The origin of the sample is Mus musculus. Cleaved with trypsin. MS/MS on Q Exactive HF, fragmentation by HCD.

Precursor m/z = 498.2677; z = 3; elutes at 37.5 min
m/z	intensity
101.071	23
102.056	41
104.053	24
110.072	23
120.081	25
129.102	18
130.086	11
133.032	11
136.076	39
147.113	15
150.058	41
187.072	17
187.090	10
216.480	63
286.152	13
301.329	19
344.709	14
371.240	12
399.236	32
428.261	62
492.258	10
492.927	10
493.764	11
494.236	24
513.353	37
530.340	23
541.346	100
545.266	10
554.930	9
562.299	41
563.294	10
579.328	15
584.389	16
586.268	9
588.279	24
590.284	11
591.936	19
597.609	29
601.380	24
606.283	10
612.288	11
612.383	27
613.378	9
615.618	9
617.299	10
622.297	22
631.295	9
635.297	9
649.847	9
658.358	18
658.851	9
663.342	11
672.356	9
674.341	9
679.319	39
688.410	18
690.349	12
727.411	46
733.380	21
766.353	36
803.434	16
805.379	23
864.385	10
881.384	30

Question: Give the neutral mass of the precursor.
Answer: The neutral mass is 1491.781 Da, from (m/z − 1.00728) × 3.

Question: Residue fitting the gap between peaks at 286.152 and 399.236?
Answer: For a gap of 113.084, the match is leucine or isoleucine (L/I), with residue mass 113.084.

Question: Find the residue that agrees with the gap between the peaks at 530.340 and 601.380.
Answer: Here the gap is 71.040, a match for alanine (A) with its residue mass of 71.037.

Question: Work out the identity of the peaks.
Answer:
y1 147.11
y4 530.34
y5 601.38
y6 688.41
y6++ 344.71
y7 803.43
b2 286.15
b3 399.24
b4 562.30
b5 690.35
b6 805.38
y1-H2O 129.10
y1-NH3 130.09
b4-NH3 545.27
b5-H2O 672.36
a1 102.06
a3 371.24
precursor-H2O+++ 492.26
immonium Q 101.07
immonium Y 136.08

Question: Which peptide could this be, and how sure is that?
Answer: [+42.0106]-SRIYQDSALRNK
How sure: very strong
Another precursor seems to contribute: RTLGLADSGQRSTM, charge 3, m/z 498.25; its peaks: y1 150.06, b4 428.26, y4 494.24, b5 541.35, b6 612.38, y5 622.30, y6 679.32, b7 727.41, y7 766.35, y8 881.38